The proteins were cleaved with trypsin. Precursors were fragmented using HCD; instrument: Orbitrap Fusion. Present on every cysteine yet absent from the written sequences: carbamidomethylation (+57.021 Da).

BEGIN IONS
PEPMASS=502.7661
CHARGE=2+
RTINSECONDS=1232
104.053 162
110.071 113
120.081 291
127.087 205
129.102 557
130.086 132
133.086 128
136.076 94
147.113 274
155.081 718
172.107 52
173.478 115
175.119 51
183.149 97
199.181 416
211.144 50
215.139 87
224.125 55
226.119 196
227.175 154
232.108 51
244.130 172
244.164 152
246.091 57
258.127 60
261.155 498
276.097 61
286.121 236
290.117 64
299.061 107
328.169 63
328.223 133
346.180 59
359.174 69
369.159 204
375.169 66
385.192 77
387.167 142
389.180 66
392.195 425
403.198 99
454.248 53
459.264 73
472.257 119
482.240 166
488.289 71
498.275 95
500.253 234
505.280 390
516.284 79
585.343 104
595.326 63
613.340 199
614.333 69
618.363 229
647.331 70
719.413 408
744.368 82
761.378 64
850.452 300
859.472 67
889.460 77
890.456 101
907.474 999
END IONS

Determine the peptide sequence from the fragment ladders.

Converting the precursor at m/z 502.7661 (2+) to neutral mass gives 1003.518 Da.

With water plus a proton (19.018) as the starting point, the y ladder from the C-terminus reads:
y1 147.113: +128.095 = K
y2 261.155: +114.042 = N
y3 392.195: +131.040 = M
y4 505.280: +113.085 = L/I
y5 618.363: +113.083 = L/I
y6 719.413: +101.050 = T
y7 850.452: +131.039 = M
y8 907.474: +57.022 = G
Beyond the last y ion, up to the whole peptide (MH+): 97.05 = P

Series: b; read from: N-terminus; start: a proton (1.007):
b2 155.081: +154.074 = a gap (could be G + P, in either order)
b3 286.121: +131.040 = M
b4 387.167: +101.046 = T
b5 500.253: +113.086 = L/I
b6 613.340: +113.087 = L/I
(MH+ - H2O) less the final b ion: 373.17 = residues not identified by this step

The peptide in the match is PGMTLLMNK, at 1003.519 Da by calculation. Caveat: nothing in these steps tells L from I.

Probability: 0.99
Ion assignments: 147.113 (y1), 261.155 (y2), 392.195 (y3), 505.280 (y4), 618.363 (y5), 719.413 (y6), 850.452 (y7), 907.474 (y8), 155.081 (b2), 286.121 (b3), 387.167 (b4), 500.253 (b5), 613.340 (b6), 129.102 (y1-H2O), 130.086 (y1-NH3), 244.130 (y2-NH3), 375.169 (y3-NH3), 889.460 (y8-H2O), 369.159 (b4-H2O), 482.240 (b5-H2O), 595.326 (b6-H2O), 127.087 (a2), 258.127 (a3), 359.174 (a4), 472.257 (a5), 585.343 (a6), 199.181 (int. LL-CO), 215.139 (int. TL), 227.175 (int. LL), 246.091 (int. MN), 290.117 (int. GMT), 328.169 (int. MTL-H2O), 328.223 (int. TLL), 346.180 (int. MTL), 403.198 (int. GMTL), 459.264 (int. MTLL), 104.053 (imm M)